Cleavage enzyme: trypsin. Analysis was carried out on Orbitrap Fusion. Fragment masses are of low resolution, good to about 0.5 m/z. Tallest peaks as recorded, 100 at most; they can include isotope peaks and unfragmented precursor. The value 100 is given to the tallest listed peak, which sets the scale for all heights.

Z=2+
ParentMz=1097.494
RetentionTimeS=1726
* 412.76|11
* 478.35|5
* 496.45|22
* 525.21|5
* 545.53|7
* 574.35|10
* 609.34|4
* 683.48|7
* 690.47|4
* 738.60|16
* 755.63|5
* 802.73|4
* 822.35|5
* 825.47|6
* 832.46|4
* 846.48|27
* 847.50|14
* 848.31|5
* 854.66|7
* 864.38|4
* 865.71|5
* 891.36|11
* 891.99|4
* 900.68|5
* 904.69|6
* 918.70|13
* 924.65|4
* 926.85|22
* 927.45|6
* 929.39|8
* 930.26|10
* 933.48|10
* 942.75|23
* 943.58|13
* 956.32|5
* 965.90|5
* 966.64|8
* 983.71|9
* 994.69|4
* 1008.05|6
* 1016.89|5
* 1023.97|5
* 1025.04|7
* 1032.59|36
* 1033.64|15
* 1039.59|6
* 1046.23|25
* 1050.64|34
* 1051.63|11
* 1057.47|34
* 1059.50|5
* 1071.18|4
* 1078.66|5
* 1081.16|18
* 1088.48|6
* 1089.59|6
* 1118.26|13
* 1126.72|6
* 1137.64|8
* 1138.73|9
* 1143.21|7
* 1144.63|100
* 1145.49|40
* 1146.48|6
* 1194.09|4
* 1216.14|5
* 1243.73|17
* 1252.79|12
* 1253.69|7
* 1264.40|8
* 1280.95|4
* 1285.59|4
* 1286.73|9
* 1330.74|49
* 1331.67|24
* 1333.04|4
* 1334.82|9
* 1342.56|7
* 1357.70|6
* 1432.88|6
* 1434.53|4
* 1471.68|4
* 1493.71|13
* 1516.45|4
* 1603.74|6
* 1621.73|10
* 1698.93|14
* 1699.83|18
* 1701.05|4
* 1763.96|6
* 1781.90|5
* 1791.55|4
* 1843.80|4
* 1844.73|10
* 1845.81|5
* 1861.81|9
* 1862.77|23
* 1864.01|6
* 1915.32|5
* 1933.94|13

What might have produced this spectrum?
EVLAC[+57.0215]QYSVSDGM[+15.9949]EIYASR (0.99)

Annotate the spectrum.
mz,ion
478.35,y4-18
496.45,y4
545.53,a5
609.34,y5
683.48,b6-18
738.60,y6
846.48,b7-18
864.38,b7
924.65,y8-18
933.48,b8-18
942.75,y8
943.58,y8 isotope
983.71,y17^2+
1032.59,b9-18
1039.59,y9-18
1050.64,b9
1051.63,b9 isotope
1057.47,y9
1126.72,y10-18
1137.64,b10
1144.63,y10
1145.49,y10 isotope
1243.73,y11
1252.79,b11
1253.69,b11 isotope
1330.74,y12
1331.67,y12 isotope
1493.71,y13
1603.74,y14-18
1621.73,y14
1698.93,b15
1699.83,b15 isotope
1763.96,y15-18
1781.90,y15
1843.80,b16-18
1861.81,b16